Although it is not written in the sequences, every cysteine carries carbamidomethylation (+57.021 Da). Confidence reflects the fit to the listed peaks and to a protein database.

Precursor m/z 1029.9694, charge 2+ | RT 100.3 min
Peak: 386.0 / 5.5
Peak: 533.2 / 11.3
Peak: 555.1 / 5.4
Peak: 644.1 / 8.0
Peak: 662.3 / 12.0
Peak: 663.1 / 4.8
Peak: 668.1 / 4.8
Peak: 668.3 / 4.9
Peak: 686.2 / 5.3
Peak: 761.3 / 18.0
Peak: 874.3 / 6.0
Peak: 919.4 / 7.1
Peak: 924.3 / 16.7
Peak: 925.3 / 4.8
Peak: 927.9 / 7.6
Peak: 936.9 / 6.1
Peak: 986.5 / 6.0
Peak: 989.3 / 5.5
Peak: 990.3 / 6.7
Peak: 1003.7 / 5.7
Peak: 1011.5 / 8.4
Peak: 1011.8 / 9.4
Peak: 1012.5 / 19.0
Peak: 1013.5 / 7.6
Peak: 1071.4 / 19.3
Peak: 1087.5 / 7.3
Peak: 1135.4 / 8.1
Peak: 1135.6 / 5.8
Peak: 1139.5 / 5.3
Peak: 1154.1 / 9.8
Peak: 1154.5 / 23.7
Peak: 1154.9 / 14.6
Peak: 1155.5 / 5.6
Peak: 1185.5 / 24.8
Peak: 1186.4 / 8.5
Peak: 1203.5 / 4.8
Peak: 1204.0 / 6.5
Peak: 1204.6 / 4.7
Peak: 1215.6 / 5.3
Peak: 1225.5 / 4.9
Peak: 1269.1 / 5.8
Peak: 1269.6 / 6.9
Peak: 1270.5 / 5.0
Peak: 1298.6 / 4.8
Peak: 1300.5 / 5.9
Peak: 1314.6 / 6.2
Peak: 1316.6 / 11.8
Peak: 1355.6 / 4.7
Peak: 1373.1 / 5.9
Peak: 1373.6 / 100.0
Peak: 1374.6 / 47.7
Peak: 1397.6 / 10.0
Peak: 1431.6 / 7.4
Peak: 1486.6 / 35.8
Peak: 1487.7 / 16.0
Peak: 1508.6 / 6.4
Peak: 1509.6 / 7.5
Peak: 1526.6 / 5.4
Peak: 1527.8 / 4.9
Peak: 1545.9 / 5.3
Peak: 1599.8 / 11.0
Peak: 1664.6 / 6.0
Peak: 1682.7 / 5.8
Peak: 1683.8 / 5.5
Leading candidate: ADDGTLLGMNFYVEGVDDK (prob. 99%)
Mods: none
Chemical formula: C89H135N21O33S
Precursor error: -0.5 ppm
Matched intensity: 62%
Cleavages seen: 12 of 18
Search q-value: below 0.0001
Neutral mass: 2057.924 Da
Fragment assignments: y_5 at 533.2, b_6-H2O at 555.1, y_6 at 662.3, y_6 iso1 at 663.1, b_7-H2O at 668.3, b_7 at 686.2, y_7 at 761.3, b_9 at 874.3, y_8 at 924.3, y_8 iso1 at 925.3, y_17-H2O(2+) at 927.9, y_17(2+) at 936.9, y_9 at 1071.4, b_11 at 1135.4, y_10 at 1185.5, y_10 iso1 at 1186.4, y_11 at 1316.6, y_12-H2O at 1355.6, y_12 at 1373.6, y_12 iso1 at 1374.6, b_13 at 1397.6, y_13 at 1486.6, y_13 iso1 at 1487.7, b_14-H2O at 1508.6, b_14-NH3 at 1509.6, b_14 at 1526.6, y_14 at 1599.8, b_16 at 1682.7

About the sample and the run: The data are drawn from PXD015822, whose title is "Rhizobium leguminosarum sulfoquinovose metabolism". Taxonomy: Rhizobium cf. leguminosarum. Experimental condition: material: whole cell lysate; treatment: sulfoquinovose. Enzyme used for proteolysis: trypsin. Run on LTQ Orbitrap Elite, fragmented with CID. Low-resolution MS/MS; allow 0.5 m/z on fragment masses.